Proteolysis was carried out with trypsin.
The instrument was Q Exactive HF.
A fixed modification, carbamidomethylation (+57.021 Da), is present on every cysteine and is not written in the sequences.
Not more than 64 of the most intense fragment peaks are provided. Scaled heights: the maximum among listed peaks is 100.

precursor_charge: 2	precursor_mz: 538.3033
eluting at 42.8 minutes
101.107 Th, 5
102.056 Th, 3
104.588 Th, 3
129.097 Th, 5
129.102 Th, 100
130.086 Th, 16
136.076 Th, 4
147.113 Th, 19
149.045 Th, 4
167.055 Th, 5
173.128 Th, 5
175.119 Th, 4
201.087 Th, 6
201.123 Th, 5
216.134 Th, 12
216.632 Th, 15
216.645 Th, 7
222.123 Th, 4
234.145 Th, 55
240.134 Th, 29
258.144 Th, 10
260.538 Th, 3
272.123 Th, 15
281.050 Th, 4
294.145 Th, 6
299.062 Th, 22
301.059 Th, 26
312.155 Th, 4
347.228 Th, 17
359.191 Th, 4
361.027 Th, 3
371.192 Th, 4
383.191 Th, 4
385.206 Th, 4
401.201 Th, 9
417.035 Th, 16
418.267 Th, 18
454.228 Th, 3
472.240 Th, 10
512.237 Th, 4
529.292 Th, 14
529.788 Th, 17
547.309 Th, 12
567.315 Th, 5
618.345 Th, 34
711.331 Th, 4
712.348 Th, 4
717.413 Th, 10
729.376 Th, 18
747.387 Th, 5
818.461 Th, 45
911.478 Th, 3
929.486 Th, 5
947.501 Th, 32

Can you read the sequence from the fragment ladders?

Charge 2+ and m/z 538.3033 put the neutral mass of the precursor at 1074.592 Da.

y ladder (C-terminus first), start = water + proton (19.018):
y1 147.113: +128.095 = K
y2 234.145: +87.032 = S
y3 347.228: +113.083 = L/I
y4 418.267: +71.039 = A
y5 547.309: +129.042 = E
y6 618.345: +71.036 = A
y7 717.413: +99.068 = V
y8 818.461: +101.048 = T
y9 947.501: +129.040 = E
Subtract the last y ion from the whole peptide (MH+): 128.10 = K

b series, read from the N-terminus, starting from a proton (1.007):
b2 258.144: +257.137 = a gap (could be E + K, or R + T, in either order)
b3 359.191: +101.047 = T
b5 529.292: +170.101 = a gap (could be A + V, or G + L/I, in either order)
b7 729.376: +200.084 = a gap (could be A + E, in either order)
b9 929.486: +200.110 = a gap (could be L/I + S, or T + V, in either order)
Step from the final b ion to the whole peptide (MH+ - H2O): 128.10 = K

Calculated mass 1074.592 Da; matched peptide KETVAEALSK. The steps do not tell L from I, so the letters chosen there are not shown by the ladders.

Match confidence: high
Annotated peaks: y1 at 147.113, y2 at 234.145, y3 at 347.228, y4 at 418.267, y5 at 547.309, y6 at 618.345, y7 at 717.413, y8 at 818.461, y9 at 947.501, b2 at 258.144, b3 at 359.191, b5 at 529.292, b7 at 729.376, b9 at 929.486, y1-H2O at 129.102, y1-NH3 at 130.086, y2-H2O at 216.134, b2-H2O at 240.134, b7-NH3 at 712.348, b9-H2O at 911.478, a1 at 101.107, p-NH3^2 at 529.788, int(TV-CO) at 173.128, int(AE) at 201.087, int(TV) at 201.123, int(AEA) at 272.123, int(VAEA) at 371.192, int(AEAL) at 385.206, int(ETVA) at 401.201, E immonium at 102.056